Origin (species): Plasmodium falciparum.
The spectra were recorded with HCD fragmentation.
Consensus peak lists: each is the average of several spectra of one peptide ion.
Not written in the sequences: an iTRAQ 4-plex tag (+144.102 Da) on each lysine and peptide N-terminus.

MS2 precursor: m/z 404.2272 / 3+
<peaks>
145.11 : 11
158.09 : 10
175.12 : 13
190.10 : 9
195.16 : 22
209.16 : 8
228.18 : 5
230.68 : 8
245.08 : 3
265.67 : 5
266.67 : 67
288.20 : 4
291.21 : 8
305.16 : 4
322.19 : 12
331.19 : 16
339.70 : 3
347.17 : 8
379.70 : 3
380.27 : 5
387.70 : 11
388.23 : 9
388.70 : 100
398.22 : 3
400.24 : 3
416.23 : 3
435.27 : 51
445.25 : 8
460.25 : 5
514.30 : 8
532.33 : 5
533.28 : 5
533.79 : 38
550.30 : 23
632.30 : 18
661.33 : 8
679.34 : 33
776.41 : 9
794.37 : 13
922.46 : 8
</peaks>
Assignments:
y1+ +R 175.12
y2+ +F 322.19
y3+ +L 435.27
y4+ +D 550.30
y5+ +E 679.34
y6+ +D 794.37
b1++ +K 209.16
b2+ +D 532.33
b2++ 266.67
b3++ +E 331.19
b4+ +D 776.41
b4++ 388.70
b5++ +L 445.25
y1-NH3+ 158.09
y2-NH3+ 305.16
y4-NH3+ 533.28
y5-H2O+ 661.33
b4-H2O++ 379.70
prec-H2O+++ 398.22
internal-DE 245.08
tag ion 145.11
Match: KDEDLFR
Match probability: 99%
Formula: C48[13C]6H87N13[15N]2O16; Monoisotopic mass: 1209.6597 Da; Bonds covered: 6 of 6; Order taken from the database: none